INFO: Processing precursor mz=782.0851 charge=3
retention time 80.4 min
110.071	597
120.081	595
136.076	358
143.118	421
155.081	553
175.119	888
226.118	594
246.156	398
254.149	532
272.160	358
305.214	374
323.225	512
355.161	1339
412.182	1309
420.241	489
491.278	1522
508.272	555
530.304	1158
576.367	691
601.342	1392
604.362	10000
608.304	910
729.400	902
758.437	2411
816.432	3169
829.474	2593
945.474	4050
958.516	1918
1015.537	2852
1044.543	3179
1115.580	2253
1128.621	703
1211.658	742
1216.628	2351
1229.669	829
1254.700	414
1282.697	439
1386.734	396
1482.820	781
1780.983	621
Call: (tmtpro)-DALPGAEGLTAVESQAGNLAR
Chance of being right: 0.99
Modified residues: a TMTpro tag on the N-terminus; Formula: C93[13C]7H167N27[15N]2O35; Theoretical neutral mass: 2343.2355 Da; Species: Rattus norvegicus; Neutral mass: 2343.233 Da
Peak labels:
604.362 b(3)
945.474 y(9)
1044.543 y(10)
816.432 y(8)
1015.537 b(8)
829.474 b(6)
758.437 b(5)
1216.628 y(12)
1115.580 y(11)
958.516 b(7)
491.278 b(2)
601.342 y(6)
355.161 internal-PGAE
412.182 internal-PGAEG
530.304 y(5)
729.400 y(7)
175.119 y(1)
1229.669 b(10)
1211.658 b(10)-H2O
1128.621 b(9)
576.367 a(3)
226.118 internal-PGA
155.081 internal-PG
254.149 internal-GLT-H2O
420.241 b(1)
1282.697 b(11)-H2O
246.156 y(2)
1386.734 y(14)
305.214 cleaved tag
272.160 internal-GLT

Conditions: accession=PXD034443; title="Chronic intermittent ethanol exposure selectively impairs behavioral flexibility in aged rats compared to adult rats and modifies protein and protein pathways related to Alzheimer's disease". The sample was taken from Rattus norvegicus. Recorded for this sample: material: hippocampus; time: aged (70 weeks old at start); tmt mix: ethanol gavage and water gavage rats; fraction: 17. Digestion: trypsin. The instrument used was Q Exactive HF.